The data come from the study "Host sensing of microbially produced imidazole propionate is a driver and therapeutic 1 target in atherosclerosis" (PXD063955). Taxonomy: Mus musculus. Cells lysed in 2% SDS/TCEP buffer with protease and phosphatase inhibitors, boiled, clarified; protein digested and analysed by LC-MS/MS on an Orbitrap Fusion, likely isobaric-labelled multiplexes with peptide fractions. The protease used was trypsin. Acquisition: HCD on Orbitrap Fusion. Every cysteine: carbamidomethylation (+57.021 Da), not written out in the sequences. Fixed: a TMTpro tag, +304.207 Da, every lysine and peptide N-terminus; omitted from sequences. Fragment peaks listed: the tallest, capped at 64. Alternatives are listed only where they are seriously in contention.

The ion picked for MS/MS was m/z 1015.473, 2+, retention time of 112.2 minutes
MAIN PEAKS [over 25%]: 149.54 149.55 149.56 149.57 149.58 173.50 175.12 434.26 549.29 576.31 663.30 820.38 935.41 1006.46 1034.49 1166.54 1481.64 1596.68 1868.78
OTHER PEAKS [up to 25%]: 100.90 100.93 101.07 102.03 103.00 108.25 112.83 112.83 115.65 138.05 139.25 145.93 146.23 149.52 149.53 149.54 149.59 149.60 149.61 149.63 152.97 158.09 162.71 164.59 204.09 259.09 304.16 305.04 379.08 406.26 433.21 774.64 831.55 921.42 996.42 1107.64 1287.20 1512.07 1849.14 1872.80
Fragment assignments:
175.12 → y1
304.16 → y2
433.21 → y3
663.30 → y5
996.42 → y8
1166.54 → y10
1481.64 → y13
1596.68 → y14
434.26 → b1
549.29 → b2
921.42 → b6
1034.49 → b7
158.09 → y1-NH3
406.26 → a1
1006.46 → parent-H2O++
Suggested sequence: EDGEEGIAFDTEEER
Estimated probability: 90%
Competing matches: none found
Mods: only the fixed ones; Molecular formula: C78[13C]7H129N19[15N]2O36; Calculated monoisotopic mass: 2028.9085 Da